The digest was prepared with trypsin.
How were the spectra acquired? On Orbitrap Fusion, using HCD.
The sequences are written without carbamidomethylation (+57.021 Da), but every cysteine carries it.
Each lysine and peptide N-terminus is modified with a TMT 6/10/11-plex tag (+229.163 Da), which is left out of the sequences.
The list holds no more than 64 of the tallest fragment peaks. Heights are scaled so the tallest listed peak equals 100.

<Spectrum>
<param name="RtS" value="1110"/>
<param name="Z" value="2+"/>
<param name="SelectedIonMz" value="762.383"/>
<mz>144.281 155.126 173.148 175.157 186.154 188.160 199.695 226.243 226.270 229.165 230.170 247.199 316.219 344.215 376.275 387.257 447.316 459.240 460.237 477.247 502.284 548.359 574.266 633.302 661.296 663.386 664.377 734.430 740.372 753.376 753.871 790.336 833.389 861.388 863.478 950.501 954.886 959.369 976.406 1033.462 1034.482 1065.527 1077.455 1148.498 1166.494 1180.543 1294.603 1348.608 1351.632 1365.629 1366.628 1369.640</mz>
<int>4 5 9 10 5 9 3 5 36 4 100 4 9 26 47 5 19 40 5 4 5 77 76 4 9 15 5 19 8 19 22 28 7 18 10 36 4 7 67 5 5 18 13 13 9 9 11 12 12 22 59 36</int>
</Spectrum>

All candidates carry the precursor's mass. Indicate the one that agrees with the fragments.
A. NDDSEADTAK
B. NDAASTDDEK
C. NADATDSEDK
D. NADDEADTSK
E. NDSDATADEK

Chosen: A (NDDSEADTAK).

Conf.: 99%
Annotation: 376.28 [y1], 447.32 [y2], 548.36 [y3], 663.39 [y4], 734.43 [y5], 863.48 [y6], 950.50 [y7], 1065.53 [y8], 1180.54 [y9], 344.22 [b1], 459.24 [b2], 574.27 [b3], 661.30 [b4], 790.34 [b5], 861.39 [b6], 976.41 [b7], 1077.46 [b8], 1148.50 [b9], 959.37 [b7-NH3], 316.22 [a1], 633.30 [a4], 833.39 [a6], 753.38 [prec-H2O(2+)], 753.87 [prec-NH3(2+)], 230.17 [whole tag]